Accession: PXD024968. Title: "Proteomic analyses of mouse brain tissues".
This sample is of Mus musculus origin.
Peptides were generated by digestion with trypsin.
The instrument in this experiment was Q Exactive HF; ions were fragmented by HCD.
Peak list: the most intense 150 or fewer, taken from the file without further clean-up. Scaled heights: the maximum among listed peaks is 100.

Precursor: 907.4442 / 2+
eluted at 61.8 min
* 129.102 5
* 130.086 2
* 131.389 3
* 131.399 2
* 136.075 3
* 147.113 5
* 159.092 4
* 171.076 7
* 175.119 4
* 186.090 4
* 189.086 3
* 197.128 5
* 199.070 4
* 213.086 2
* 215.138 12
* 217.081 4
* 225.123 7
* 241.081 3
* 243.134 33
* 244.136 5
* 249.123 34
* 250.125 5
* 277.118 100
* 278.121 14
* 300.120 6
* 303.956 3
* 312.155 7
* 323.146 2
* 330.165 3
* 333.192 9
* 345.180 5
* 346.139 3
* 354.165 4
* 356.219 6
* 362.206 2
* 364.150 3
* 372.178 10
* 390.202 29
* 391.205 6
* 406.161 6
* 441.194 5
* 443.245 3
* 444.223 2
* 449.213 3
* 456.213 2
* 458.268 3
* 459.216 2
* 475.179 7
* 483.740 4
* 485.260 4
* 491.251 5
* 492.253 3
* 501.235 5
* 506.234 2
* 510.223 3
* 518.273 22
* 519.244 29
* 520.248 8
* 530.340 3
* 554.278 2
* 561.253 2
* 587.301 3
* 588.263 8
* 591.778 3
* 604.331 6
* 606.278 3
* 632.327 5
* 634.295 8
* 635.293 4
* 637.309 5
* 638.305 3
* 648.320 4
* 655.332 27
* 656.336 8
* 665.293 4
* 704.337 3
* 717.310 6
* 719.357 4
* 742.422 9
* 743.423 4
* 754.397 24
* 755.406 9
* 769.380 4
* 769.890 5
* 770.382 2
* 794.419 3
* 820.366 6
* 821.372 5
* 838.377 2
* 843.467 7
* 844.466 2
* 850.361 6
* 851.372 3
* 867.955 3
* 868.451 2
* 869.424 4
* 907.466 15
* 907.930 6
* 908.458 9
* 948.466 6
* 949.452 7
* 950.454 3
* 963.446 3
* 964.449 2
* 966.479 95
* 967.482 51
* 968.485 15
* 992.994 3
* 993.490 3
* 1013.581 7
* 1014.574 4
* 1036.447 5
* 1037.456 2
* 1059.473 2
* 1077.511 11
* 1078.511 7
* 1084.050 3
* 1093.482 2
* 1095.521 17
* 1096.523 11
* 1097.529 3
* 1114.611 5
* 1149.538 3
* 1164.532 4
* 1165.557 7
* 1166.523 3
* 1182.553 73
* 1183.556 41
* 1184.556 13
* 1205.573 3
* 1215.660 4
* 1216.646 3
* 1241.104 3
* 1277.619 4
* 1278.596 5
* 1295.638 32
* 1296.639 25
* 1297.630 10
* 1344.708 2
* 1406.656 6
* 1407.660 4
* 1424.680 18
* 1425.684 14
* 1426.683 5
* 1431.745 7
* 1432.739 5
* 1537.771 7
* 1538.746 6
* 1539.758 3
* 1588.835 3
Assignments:
- b2, 277.118
- y8, 966.479
- y10, 1182.553
- y8 isotope, 967.482
- y10 isotope, 1183.556
- a2, 249.123
- internal-EI, 243.134
- y11, 1295.638
- b3, 390.202
- b4, 519.244
- y5, 655.332
- y11 isotope, 1296.639
- y6, 754.397
- y4, 518.273
- y12, 1424.680
- y9, 1095.521
- y8 2nd isotope, 968.485
- y12 isotope, 1425.684
- b2 isotope, 278.121
- y10 2nd isotope, 1184.556
- internal-EI-CO, 215.138
- y9 isotope, 1096.523
- y9-H2O, 1077.511
- internal-EIE, 372.178
- y6 isotope, 755.406
- y2, 333.192
- b4 isotope, 520.248
- y5 isotope, 656.336
- internal-PDVHGQ, 634.295
- internal-PDV, 312.155
- y9-H2O isotope, 1078.511
- y13, 1537.771
- y8-NH3, 949.452
- internal-EI-H2O, 225.123
- b3 isotope, 391.205
- y8-H2O, 948.466
- internal-IEL, 356.219
- a5, 604.331
- y12-H2O, 1406.656
- internal-EPDV, 441.194
- a4, 491.251
- y12 2nd isotope, 1426.683
- y1-H2O, 129.102
- y1, 147.113
- b4-H2O, 501.235
- b5, 632.327
- a2 isotope, 250.125
- b11-H2O, 1278.596
- internal-EI isotope, 244.136
- y8^2+, 483.740
- y11^2+, 648.320
- b6, 719.357
- y10-H2O, 1164.532
- y12-H2O isotope, 1407.660
- y7, 869.424
- internal-EIE-H2O, 354.165
- internal-EIEL, 485.260
- y11-H2O, 1277.619
- internal-SE-H2O, 199.070
- internal-SE, 217.081
- imm(W), 159.092
- y13^2+, 769.380
- internal-PDVHGQ isotope, 635.293
- internal-PDVH, 449.213
- y8-NH3 isotope, 950.454
- y9 2nd isotope, 1097.529
- internal-ELS, 330.165
- a4 isotope, 492.253
- internal-SE-CO, 189.086
- y10^2+, 591.778
- y12-NH3^2+, 704.337
- internal-HGQ, 323.146
- internal-PD, 213.086
- internal-PDVHG, 506.234
- y3-NH3, 444.223
- y1-NH3, 130.086
- a3, 362.206
Best hit: FEIELSEPDVHGQWK [99%]
Modifications: none; Chemical formula: C83H120N20O26; Monoisotopic mass: 1812.8683 Da; Intensity explained: 76%; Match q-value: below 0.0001; Protein match: Titin (Ttn, A2ASS6); Order not fixed by the main ion series: F1-E2, G12-Q13